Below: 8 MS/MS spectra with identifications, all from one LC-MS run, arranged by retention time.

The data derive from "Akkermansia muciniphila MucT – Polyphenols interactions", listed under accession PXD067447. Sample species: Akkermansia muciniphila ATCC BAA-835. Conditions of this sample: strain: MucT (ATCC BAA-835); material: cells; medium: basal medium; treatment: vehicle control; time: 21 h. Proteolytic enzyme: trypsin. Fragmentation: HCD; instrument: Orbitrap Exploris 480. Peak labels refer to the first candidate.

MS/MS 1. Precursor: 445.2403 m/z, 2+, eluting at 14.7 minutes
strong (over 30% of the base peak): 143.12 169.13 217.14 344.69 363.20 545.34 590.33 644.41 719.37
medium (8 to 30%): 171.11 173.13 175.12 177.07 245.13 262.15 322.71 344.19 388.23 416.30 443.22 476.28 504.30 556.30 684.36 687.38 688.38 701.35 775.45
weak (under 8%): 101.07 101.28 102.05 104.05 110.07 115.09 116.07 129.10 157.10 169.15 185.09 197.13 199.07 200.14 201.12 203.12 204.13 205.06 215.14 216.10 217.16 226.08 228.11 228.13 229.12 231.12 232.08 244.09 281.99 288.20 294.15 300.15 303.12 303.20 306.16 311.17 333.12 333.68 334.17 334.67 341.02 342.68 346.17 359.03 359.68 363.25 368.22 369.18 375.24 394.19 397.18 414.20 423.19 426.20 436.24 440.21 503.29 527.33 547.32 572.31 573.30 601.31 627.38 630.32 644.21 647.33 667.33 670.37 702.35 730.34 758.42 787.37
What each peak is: imm. E (102.05), a2 (143.12), b2 (171.11), y1 (175.12), y2 (262.15), b3 (300.15), y3-NH3 (346.17), y3 (363.20), b4 (414.20), parent-H2O++ (436.24), y4 (476.28), y5-H2O (572.31), y5-NH3 (573.30), y5 (590.33), y6-H2O (701.35), y6-NH3 (702.35), y6 (719.37)
Proposed peptide: GIENITSR
Confidence: 99%
Modified residues: none
Theoretical neutral mass: 888.4665 Da
Intensity explained: 33%
Bonds covered: 6 of 7
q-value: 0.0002
Measured neutral mass: 888.466 Da
Order not shown by the fragments: G1-I2
Probable second peptide in the scan: LMVEKLR, 2+, precursor 444.77. Ions: b2 (245.13), y2 (288.20), y3 (416.30), y4 (545.34), y5 (644.41), y6 (775.45)

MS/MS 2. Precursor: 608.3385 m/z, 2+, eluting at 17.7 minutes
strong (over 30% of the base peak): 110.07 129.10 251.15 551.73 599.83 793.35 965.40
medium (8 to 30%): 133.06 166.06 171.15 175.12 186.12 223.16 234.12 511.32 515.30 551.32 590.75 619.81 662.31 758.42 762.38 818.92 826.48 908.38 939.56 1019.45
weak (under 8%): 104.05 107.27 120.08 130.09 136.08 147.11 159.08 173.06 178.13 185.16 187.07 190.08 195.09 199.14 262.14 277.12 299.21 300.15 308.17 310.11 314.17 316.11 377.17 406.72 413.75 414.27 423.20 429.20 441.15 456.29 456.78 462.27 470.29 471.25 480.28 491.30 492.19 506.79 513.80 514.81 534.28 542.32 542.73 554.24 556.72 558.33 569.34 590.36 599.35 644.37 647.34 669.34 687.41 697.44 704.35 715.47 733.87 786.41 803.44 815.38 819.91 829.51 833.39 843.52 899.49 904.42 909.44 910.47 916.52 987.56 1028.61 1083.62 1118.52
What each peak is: y1 (133.06), a2 (159.08), y2-NH3 (173.06), b2 (187.07), y2 (190.08), y3 (277.12), b3 (300.15), b7++ (413.75), b8++ (470.29), y9-NH3++ (506.79), b9++ (513.80), y9++ (515.30), b10++ (542.32), b5 (569.34), parent-NH3++ (599.83), y6 (647.34), b6 (697.44), y7-NH3 (786.41), y7 (803.44), b7 (826.48), y8-NH3 (899.49), y8 (916.52), b8 (939.56), b10 (1083.62)
Proposed peptide: ADIIRKELSGN
Confidence: 99%
Modified residues: none
Theoretical neutral mass: 1214.6619 Da
Intensity explained: 17%
Bonds covered: 9 of 10
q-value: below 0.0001
Measured neutral mass: 1214.662 Da
Order not shown by the fragments: A1-D2
Probable second peptide in the scan: VVDAEIVDDDK, 2+, precursor 609.30. Ions: y1 (147.11), b2 (199.14), y2 (262.14), b3 (314.17), y3 (377.17), y4 (492.19), y6 (704.35), y7 (833.39), y8 (904.42), y9 (1019.45), y10 (1118.52)

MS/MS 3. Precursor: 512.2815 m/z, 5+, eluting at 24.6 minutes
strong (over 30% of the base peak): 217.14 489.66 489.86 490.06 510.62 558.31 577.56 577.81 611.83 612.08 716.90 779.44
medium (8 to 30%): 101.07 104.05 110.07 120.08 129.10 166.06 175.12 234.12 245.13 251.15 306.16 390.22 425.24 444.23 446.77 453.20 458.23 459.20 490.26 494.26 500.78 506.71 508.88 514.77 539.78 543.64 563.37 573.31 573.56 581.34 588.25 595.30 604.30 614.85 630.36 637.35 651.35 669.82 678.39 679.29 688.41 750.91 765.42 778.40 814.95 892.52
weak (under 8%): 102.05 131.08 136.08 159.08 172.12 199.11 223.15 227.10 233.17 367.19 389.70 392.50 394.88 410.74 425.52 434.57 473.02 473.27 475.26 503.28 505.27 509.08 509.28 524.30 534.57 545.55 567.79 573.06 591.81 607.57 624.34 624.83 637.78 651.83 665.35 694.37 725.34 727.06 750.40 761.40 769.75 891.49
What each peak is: imm. Q (101.07), imm. E (102.05), imm. M (104.05), imm. H (110.07), imm. F (120.08), y1 (175.12), a2 (223.15), b2 (251.15), y2 (306.16), b6++ (389.70), b10+++ (394.88), y19^5 (489.66), y19^5 isotope (489.86), y19^5 2nd isotope (490.06), y19^5 3rd isotope (490.26), y7++ (494.26), parent-NH3^5 (508.88), parent-NH3^5 isotope (509.08), parent-NH3^5 2nd isotope (509.28), y12+++ (510.62), b8++ (514.77), y8++ (558.31), b10++ (591.81), y9++ (614.85), b11++ (665.35), y11++ (716.90), y17+++ (727.06), a6 (750.40), y12++ (765.42), y18+++ (769.75), b6 (778.40), b7 (891.49)
Proposed peptide: LHQENRLHPGFIKLRPWEMR
Confidence: 99%
Modified residues: none
Theoretical neutral mass: 2556.3648 Da
Intensity explained: 38%
Bonds covered: 13 of 19
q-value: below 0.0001
Measured neutral mass: 2556.371 Da
Order not shown by the fragments: E4-R6, L14-E18

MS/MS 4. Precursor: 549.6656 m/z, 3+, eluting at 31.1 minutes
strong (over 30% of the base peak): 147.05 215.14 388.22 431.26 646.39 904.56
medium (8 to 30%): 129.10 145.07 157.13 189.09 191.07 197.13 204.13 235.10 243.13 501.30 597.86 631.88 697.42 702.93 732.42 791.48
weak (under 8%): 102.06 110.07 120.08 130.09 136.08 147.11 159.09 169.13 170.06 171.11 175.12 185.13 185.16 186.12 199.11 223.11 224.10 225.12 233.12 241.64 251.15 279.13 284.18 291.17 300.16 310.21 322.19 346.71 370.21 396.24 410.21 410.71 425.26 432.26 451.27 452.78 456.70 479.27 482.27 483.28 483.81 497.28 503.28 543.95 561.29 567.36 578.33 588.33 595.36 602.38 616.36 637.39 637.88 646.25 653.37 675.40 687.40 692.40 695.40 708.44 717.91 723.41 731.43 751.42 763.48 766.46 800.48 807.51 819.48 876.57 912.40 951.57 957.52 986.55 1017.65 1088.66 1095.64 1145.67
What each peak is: a1 (102.06), y1-H2O (129.10), y1-NH3 (130.09), y1 (147.11), y2-H2O (186.12), y2 (204.13), a2 (215.14), b2-H2O (225.12), b2 (243.13), y5++ (251.15), y3 (291.17), internal IPV (310.21), y4-H2O (370.21), y4 (388.22), y12+++ (431.26), internal PVER (482.27), y9++ (483.81), y5 (501.30), internal PVERI (595.36), y11++ (597.86), y12-H2O++ (637.39), y12-NH3++ (637.88), y12++ (646.39), y7 (697.42), y13++ (702.93), b7-H2O (819.48), y10 (1095.64)
Proposed peptide: EIIPVERIPVLPSGK
Confidence: 99%
Modified residues: none
Theoretical neutral mass: 1645.9767 Da
Intensity explained: 47%
Bonds covered: 11 of 14
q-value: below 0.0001
Measured neutral mass: 1645.975 Da
Order not shown by the fragments: E1-I2, R7-I8, P9-V10
Probable second peptide in the scan: IGELALALDGK, 2+, precursor 550.33. Ions: b2 (171.11), b3 (300.16), y5 (503.28), y7 (687.40), y8 (800.48), y10 (986.55)

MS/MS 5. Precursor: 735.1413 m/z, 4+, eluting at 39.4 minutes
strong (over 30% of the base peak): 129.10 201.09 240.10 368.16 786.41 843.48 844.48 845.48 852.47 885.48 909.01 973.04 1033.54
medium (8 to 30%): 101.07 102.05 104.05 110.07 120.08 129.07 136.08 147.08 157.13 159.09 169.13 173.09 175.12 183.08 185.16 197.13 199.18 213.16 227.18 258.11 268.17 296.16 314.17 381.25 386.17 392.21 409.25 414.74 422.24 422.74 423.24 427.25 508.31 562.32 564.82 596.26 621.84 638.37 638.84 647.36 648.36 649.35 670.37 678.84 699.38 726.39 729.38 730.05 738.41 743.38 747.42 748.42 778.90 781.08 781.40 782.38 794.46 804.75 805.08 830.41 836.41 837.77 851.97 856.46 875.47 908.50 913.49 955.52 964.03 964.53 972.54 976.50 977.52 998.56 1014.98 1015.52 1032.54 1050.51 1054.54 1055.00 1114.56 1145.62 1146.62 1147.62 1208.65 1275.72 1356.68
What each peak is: a1 (102.05), imm. H (110.07), y1-H2O (129.10), a2 (173.09), b2-H2O (183.08), b2 (201.09), b3-H2O (296.16), b3 (314.17), y4 (392.21), b4-H2O (409.25), b4 (427.25), b5-H2O (508.31), y6 (562.32), y13++ (678.84), y7 (699.38), b14-NH3++ (726.39), y21+++ (743.38), y15++ (778.90), y22+++ (781.08), y8 (786.41), y23+++ (804.75), y16++ (836.41), y24+++ (837.77), y25+++ (875.47), y9 (885.48), y10 (998.56), y19++ (1014.98), y20++ (1050.51), y21++ (1114.56), y13 (1356.68)
Proposed peptide: EAILVAIKAEDLDSLNDEIVSHGLSTGK
Confidence: 99%
Modified residues: none
Theoretical neutral mass: 2936.5342 Da
Intensity explained: 34%
Bonds covered: 17 of 27
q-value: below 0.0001
Measured neutral mass: 2936.536 Da
Order not shown by the fragments: E1-A2, E10-L12, S14-L15, N16-E18, G23-L24, S25-K28

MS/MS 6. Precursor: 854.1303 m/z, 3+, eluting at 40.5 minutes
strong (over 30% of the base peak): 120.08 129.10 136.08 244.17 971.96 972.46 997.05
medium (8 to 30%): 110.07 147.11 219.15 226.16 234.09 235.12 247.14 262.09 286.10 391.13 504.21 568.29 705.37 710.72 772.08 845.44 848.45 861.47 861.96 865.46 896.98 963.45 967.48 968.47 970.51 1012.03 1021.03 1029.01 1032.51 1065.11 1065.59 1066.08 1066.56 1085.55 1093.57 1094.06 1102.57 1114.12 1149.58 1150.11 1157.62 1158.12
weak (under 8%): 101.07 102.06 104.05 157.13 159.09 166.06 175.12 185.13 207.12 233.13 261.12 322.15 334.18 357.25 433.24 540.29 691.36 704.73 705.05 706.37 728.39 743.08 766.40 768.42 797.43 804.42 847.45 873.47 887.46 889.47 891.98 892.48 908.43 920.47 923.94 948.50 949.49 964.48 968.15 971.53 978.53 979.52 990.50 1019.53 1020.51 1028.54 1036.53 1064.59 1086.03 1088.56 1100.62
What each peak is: imm. Q (101.07), imm. H (110.07), imm. F (120.08), y1-H2O (129.10), imm. Y (136.08), y1 (147.11), a2 (219.15), y2-H2O (226.16), y2 (244.17), b2 (247.14), internal SPH (322.15), b3 (334.18), y3 (357.25), a5 (540.29), b5 (568.29), b12++ (691.36), y19+++ (743.08), y6 (768.42), y20+++ (772.08), b14++ (797.43), parent-NH3+++ (848.45), b15++ (861.47), y15++ (891.98), y15++ isotope (892.48), b16++ (896.98), b17++ (970.51), y17++ (997.05), b18-H2O++ (1012.03), b18++ (1021.03), y18++ (1065.59), b19-H2O++ (1093.57), b19-NH3++ (1094.06), b19++ (1102.57), y19++ (1114.12), b20-H2O++ (1150.11), y20++ (1157.62), y20++ isotope (1158.12)
Proposed peptide: FVSPHPIGFRQDLVQAFTYLPK
Confidence: 99%
Modified residues: none
Theoretical neutral mass: 2559.3638 Da
Intensity explained: 48%
Bonds covered: 14 of 21
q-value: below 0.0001
Measured neutral mass: 2559.369 Da
Order not shown by the fragments: F1-V2, P6-I7, G8-D12, L13-V14

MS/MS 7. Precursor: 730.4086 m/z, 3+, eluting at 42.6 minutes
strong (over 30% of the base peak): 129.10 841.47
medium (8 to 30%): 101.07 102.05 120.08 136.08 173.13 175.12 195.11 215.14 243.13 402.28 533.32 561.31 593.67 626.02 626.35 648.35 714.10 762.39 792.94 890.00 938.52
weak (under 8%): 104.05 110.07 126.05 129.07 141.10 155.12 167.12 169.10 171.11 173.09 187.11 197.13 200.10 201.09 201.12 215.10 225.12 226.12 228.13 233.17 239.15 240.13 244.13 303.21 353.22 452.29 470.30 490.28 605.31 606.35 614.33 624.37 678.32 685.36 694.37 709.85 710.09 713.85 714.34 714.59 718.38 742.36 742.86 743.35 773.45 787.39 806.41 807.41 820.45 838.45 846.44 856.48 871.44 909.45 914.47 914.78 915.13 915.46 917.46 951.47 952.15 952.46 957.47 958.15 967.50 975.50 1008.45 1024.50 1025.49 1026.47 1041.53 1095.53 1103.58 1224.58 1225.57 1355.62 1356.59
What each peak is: imm. Q (101.07), a1 (102.05), imm. M (104.05), y1 (175.12), a2 (215.14), b2-H2O (225.12), b2 (243.13), y4 (490.28), y5 (605.31), y17+++ (626.02), y17+++ isotope (626.35), y6 (718.38), b15++ (792.94), y15++ (841.47), y7 (846.44), y16++ (890.00), y17++ (938.52), y8-H2O (957.47), y8 (975.50), y9 (1103.58)
Proposed peptide: ELAPPPPLSAIKEQIDIMAR
Confidence: 99%
Modified residues: none
Theoretical neutral mass: 2188.1926 Da
Intensity explained: 32%
Bonds covered: 11 of 19
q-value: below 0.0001
Measured neutral mass: 2188.204 Da
Order not shown by the fragments: E1-L2, P6-I11, I17-A19

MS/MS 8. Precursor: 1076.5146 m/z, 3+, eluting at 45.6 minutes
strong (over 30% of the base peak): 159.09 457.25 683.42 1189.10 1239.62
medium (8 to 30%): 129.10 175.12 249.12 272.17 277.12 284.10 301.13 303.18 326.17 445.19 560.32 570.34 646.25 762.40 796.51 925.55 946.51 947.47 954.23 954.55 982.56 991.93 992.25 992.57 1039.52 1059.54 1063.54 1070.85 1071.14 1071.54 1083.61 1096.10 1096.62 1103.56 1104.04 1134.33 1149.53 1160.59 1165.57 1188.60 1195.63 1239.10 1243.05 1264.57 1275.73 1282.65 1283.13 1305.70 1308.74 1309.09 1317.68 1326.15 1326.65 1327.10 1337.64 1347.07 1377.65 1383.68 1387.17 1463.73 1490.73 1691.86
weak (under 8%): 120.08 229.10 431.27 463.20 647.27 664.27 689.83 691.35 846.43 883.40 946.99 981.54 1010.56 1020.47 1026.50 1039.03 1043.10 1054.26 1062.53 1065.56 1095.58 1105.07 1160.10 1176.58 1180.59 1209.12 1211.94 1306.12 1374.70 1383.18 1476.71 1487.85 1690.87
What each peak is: imm. F (120.08), imm. W (159.09), y1 (175.12), a2 (249.12), b2 (277.12), y3 (431.27), b3-H2O (445.19), b3 (463.20), y4 (560.32), b5-H2O (646.25), b5 (664.27), y5 (691.35), y6 (762.40), y8 (947.47), y19++ (1039.03), parent-NH3+++ (1070.85), y20++ (1103.56), y10 (1149.53), y21++ (1160.10), y22++ (1188.60), y22++ isotope (1189.10), y23++ (1239.10), y11 (1264.57), y24++ (1282.65), y25++ (1326.15), y12 (1377.65), y26++ (1383.18), y13 (1490.73), y15 (1690.87), y15 isotope (1691.86)
Proposed peptide: EFWNSSTGLEGESISLILDSDNAAMEQKR
Confidence: 99%
Modified residues: none
Theoretical neutral mass: 3226.5088 Da
Intensity explained: 30%
Bonds covered: 20 of 28
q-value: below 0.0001
Measured neutral mass: 3226.522 Da
Order not shown by the fragments: E1-F2, G11-I14, S15-L16, S20-D21, N22-A23, Q27-K28